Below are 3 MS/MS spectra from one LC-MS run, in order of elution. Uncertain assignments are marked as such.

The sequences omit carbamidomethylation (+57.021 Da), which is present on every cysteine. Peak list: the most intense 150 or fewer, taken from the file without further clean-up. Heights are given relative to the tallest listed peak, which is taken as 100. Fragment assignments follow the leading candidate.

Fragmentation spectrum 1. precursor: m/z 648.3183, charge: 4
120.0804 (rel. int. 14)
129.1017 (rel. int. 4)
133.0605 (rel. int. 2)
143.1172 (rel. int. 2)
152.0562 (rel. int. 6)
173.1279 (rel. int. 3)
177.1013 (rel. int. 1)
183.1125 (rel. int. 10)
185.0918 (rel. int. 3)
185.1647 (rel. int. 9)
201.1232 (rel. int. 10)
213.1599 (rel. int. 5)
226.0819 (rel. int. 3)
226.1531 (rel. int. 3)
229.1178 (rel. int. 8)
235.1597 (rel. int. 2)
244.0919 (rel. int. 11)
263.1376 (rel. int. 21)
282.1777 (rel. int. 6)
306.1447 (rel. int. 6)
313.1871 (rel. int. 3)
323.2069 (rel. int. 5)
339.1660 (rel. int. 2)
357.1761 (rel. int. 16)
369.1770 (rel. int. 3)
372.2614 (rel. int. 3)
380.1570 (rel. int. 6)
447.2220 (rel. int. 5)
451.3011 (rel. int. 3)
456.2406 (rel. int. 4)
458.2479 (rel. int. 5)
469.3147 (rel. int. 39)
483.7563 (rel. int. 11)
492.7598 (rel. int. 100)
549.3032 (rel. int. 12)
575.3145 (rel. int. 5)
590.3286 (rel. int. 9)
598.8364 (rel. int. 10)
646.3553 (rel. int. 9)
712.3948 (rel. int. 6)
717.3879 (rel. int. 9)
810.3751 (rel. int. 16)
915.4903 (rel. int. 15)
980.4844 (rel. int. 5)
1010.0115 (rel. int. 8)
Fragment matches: 120.0804 [imm(F)], 129.1017 [y1-18], 201.1232 [a2], 229.1178 [b2], 235.1597 [y4^2], 306.1447 [internal TGF], 313.1871 [y6-98^2], 323.2069 [internal PPK], 339.1660 [b3-18], 357.1761 [b3], 372.2614 [y3], 447.2220 [internal FLGE], 451.3011 [y4-18], 456.2406 [b4], 469.3147 [y4], 712.3948 [y7-98], 810.3751 [y7], 980.4844 [y9]
Leading candidate: LDQVTGFLGEHGQLDGLSSS[+79.9663]PPKK - tentative, 60% or LDQVTGFLGEHGQLDGLSS[+79.9663]SPPKK - doubtful, 25%
The site of the modification is ambiguous.

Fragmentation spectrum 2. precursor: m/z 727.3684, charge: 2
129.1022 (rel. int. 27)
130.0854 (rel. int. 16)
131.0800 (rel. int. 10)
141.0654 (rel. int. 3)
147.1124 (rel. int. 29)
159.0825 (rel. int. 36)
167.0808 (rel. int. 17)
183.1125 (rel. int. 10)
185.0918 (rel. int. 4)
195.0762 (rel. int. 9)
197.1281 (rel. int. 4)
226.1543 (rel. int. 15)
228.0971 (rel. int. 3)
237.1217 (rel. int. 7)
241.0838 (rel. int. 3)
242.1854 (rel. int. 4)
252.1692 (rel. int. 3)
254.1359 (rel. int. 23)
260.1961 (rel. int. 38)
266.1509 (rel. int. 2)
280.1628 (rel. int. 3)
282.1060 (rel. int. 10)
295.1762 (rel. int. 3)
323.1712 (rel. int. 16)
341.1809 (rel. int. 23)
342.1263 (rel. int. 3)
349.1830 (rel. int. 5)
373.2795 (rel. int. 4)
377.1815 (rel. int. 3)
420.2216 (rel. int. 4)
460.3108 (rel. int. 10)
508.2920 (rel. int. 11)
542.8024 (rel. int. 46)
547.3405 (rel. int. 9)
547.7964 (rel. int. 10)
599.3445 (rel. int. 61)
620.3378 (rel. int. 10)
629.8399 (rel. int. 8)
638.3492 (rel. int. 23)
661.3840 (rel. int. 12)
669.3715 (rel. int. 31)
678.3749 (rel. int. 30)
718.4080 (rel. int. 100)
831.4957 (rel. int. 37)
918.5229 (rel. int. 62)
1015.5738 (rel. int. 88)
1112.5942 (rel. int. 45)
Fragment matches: 129.1022 [y1-18], 130.0854 [y1-17], 131.0800 [a2], 141.0654 [b2-18], 147.1124 [y1], 167.0808 [internal PS-18], 185.0918 [internal PS], 242.1854 [y2-18], 260.1961 [y2], 341.1809 [b4-98], 373.2795 [y3], 460.3108 [y4], 508.2920 [y10^2], 542.8024 [y11-98^2], 547.3405 [y5], 599.3445 [y12-98^2], 638.3492 [b7-98], 661.3840 [y6], 678.3749 [p-98^2], 718.4080 [y7], 831.4957 [y8], 918.5229 [y9], 1015.5738 [y10]
Leading candidate: GTLS[+79.9663]PSLGNSSILK - confident, 99%
Elemental formula: C59H105N16O24P; Calculated mass: 1452.7225 Da; Bonds covered: 10 of 13

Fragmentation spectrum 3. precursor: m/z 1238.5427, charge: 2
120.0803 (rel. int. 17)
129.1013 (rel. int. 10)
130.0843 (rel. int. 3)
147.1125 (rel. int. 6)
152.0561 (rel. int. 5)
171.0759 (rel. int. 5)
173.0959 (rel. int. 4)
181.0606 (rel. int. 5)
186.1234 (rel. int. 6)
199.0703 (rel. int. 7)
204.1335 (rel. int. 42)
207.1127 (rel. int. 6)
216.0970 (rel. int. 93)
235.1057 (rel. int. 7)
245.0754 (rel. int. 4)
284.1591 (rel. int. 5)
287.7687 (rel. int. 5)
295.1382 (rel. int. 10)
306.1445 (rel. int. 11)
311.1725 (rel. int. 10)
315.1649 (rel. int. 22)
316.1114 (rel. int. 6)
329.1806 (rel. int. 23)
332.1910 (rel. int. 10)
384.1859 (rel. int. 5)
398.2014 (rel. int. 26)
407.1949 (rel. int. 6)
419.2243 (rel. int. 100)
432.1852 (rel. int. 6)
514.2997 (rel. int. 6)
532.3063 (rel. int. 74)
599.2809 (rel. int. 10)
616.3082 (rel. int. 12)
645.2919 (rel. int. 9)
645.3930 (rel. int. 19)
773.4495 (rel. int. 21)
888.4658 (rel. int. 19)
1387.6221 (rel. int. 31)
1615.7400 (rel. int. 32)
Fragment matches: 120.0803 [imm(F)], 129.1013 [y1-18], 130.0843 [y1-17], 147.1125 [y1], 186.1234 [y2-18], 199.0703 [b2-17], 204.1335 [y2], 207.1127 [internal SF-28], 216.0970 [b2], 235.1057 [internal SF], 245.0754 [internal ED], 306.1445 [internal SFA], 311.1725 [b3-18], 315.1649 [y3-17], 316.1114 [internal AED], 329.1806 [b3], 332.1910 [y3], 398.2014 [b4-18], 419.2243 [y4], 514.2997 [y5-18], 532.3063 [y5], 616.3082 [b6-18], 645.3930 [y6], 773.4495 [y7], 1387.6221 [y13-98], 1615.7400 [y15-98]
Leading candidate: SQLSFAEDIS[+79.9663]ADEDDQILSQGK - confident, 98%
Elemental formula: C100H159N26O45P; Calculated mass: 2475.0690 Da; Bonds covered: 9 of 21

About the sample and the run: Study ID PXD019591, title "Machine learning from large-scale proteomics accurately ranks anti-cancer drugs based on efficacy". The sample was obtained from Homo sapiens. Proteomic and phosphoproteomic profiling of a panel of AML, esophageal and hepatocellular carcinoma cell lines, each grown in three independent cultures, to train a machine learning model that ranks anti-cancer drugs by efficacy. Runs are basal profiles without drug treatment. Experimental condition: material: cancer cell line. Digestion of the proteins employed trypsin. MS instrument: Q Exactive Plus.